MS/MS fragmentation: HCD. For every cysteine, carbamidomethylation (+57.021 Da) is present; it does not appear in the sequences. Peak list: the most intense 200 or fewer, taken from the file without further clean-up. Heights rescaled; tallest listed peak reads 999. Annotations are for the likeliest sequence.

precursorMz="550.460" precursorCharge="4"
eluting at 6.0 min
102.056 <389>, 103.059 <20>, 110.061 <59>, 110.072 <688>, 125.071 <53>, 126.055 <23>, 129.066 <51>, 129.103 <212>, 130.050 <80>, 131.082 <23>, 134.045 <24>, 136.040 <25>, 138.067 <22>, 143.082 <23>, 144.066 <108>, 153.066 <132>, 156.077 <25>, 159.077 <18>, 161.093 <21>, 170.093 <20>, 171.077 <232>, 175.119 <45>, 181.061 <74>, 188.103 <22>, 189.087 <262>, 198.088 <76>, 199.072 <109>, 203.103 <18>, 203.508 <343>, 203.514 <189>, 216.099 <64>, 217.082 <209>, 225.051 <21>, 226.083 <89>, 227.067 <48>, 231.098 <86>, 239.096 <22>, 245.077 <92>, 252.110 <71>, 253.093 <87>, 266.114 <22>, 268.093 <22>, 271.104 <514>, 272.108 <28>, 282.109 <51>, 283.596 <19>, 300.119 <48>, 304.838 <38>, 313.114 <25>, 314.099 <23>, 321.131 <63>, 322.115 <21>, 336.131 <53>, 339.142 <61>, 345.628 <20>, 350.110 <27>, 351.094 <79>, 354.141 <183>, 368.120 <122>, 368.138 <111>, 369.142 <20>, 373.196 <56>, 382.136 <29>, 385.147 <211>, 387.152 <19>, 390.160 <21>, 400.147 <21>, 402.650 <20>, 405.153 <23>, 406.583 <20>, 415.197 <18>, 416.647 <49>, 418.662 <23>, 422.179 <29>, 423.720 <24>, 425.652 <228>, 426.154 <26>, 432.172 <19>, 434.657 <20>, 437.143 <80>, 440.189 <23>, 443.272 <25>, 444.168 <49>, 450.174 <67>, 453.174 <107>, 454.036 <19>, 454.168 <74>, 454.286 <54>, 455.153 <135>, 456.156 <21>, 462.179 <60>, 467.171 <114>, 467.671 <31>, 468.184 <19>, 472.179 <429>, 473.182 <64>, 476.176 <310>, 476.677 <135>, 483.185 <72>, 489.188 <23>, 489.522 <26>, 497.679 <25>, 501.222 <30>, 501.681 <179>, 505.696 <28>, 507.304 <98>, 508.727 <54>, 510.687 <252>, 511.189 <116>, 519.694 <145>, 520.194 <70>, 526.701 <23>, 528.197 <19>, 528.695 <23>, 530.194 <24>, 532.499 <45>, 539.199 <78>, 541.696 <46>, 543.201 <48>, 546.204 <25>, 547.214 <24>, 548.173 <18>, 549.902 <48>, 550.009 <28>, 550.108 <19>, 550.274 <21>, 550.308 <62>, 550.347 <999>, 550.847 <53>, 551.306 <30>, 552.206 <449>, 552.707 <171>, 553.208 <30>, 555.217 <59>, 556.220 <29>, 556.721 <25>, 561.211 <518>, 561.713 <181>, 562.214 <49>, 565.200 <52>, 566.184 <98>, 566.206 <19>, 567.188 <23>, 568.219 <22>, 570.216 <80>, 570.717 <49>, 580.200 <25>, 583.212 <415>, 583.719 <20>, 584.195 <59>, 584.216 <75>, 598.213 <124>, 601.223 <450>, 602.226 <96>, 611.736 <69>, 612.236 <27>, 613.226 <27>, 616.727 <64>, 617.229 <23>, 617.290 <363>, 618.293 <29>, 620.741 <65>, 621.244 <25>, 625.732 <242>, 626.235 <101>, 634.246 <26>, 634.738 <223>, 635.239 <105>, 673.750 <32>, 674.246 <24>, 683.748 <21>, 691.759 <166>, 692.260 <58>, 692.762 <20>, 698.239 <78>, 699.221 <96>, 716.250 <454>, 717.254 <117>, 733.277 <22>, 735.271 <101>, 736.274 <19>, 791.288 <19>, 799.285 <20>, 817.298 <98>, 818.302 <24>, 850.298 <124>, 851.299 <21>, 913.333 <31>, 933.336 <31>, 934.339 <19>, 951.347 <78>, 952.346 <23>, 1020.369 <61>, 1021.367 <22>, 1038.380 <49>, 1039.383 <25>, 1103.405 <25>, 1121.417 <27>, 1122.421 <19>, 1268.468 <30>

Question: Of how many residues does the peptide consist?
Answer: Number of residues: 19.

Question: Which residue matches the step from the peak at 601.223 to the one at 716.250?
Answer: Gap 115.027: aspartate (D), residue mass 115.027.

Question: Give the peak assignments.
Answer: 102.06: Imm-E | 103.06: Imm-E M+1 | 110.07: Imm-H | 134.05: y1 | 188.10: int(NT-CO) | 189.09: a2 | 198.09: int(NT-H2O) | 199.07: b2-H2O | 203.10: int(TE-CO) | 216.10: int(NT) | 217.08: b2 | 227.07: int(ED-H2O) | 231.10: int(TE) | 245.08: int(ED) | 252.11: int(NH) | 253.09: y2-H2O | 271.10: y2 | 272.11: y2 M+1 | 321.13: int(SNH-H2O) | 336.13: b3-H2O | 339.14: int(SNH) | 354.14: b3 | 368.12: y3-NH3 | 368.14: b6²⁺ | 382.14: int(HED) | 385.15: y3 | 400.15: y7-H2O²⁺ | 416.65: b7-H2O²⁺ | 425.65: b7²⁺ | 426.15: b7²⁺ M+1 | 432.17: int(STEN) | 454.17: y4-H2O | 455.15: y4-NH3 | 456.16: y4-NH3 M+1 | 467.17: b8-H2O²⁺ | 467.67: b8-H2O²⁺ M+1 | 468.18: int(ESNH) | 472.18: y4 | 473.18: y4 M+1 | 476.18: b8²⁺ | 476.68: b8²⁺ M+1 | 483.19: b4 | 510.69: b9-H2O²⁺ | 511.19: b9-H2O²⁺ M+1 | 519.69: b9²⁺ | 520.19: b9²⁺ M+1 | 546.20: p-NH3⁴⁺ | 561.21: b10-H2O²⁺ | 561.71: b10-H2O²⁺ M+1 | 562.21: b10-H2O²⁺ M+2 | 570.22: b10²⁺ | 570.72: b10²⁺ M+1 | 580.20: b5-H2O | 583.21: y5-H2O | 584.20: y5-NH3 | 584.22: y5-H2O M+1 | 598.21: b5 | 601.22: y5 | 602.23: y5 M+1 | 625.73: b11-H2O²⁺ | 626.24: b11-H2O²⁺ M+1 | 634.74: b11²⁺ | 635.24: b11²⁺ M+1 | 691.76: b12²⁺ | 692.26: b12²⁺ M+1 | 692.76: b12²⁺ M+2 | 698.24: y6-H2O | 699.22: y6-NH3 | 716.25: y6 | 717.25: y6 M+1 | 733.28: b13-H2O²⁺ | 735.27: b6 | 736.27: b6 M+1 | 791.29: b14-NH3²⁺ | 799.29: y7-H2O | 817.30: y7 | 818.30: y7 M+1 | 850.30: b7 | 851.30: b7 M+1 | 913.33: y8-H2O | 933.34: b8-H2O | 934.34: b8-H2O M+1 | 951.35: b8 | 952.35: b8 M+1 | 1020.37: b9-H2O | 1021.37: b9-H2O M+1 | 1038.38: b9 | 1039.38: b9 M+1 | 1121.42: b10-H2O | 1122.42: b10-H2O M+1 | 1268.47: b11

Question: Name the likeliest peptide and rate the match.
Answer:
#1 DTHEDHDTSTENTDESNHD 99%

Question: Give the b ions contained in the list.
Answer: b2, b3, b4, b5, b6, b7, b8, b9, b10, b11 and b12.

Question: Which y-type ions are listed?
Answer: y1, y2, y3, y4, y5, y6 and y7.